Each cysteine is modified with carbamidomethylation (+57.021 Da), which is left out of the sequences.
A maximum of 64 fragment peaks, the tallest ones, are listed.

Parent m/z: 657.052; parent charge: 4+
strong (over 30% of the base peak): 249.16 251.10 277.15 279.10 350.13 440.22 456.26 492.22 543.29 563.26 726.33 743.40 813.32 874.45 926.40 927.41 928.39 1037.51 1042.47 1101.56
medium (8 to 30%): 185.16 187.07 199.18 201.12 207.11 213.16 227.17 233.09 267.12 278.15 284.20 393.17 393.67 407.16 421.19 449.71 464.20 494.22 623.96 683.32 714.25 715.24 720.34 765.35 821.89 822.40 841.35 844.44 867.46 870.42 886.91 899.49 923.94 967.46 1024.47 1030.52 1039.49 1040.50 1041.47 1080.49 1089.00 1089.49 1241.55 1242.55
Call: YDAVENSGFIHQEQHGGFSMLMK, 90%
Modifications: none
Molecular formula: C115H169N31O36S2
Theoretical neutral mass: 2624.1788 Da
Cleavages seen: 10 of 22
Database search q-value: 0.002
From protein: Uncharacterized protein (PSYICH_LOCUS2310, A0A9P0G453)
Position in protein: 117-139
Species: Psylliodes chrysocephalus
Fragment annotation: a2 at 251.10, y2 at 278.15, b2 at 279.10, b3 at 350.13, y18(3+) at 683.32, y19(3+) at 726.33, y13(2+) at 765.35, y14(2+) at 821.89, y8 at 870.42, y15-NH3(2+) at 886.91, y16(2+) at 923.94, b17-H2O(2+) at 926.40, y17(2+) at 967.46, y18(2+) at 1024.47, y19-NH3(2+) at 1080.49, y19(2+) at 1089.00

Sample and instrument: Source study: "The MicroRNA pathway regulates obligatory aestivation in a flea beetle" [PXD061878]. The sample was obtained from Psylliodes chrysocephalus. Whole bodies of four females pooled, urea/thiourea extraction, chloroform/methanol precipitation, trypsin digestion in RapiGest, C18 StageTip cleanup; nano-LC reversed phase on Q Exactive HF, data-dependent top-10 HCD, label-free quantification in MaxQuant. Sample details: material: whole body, adult females (pool of 4). Peptides were generated by digestion with trypsin. The method of fragmentation was HCD.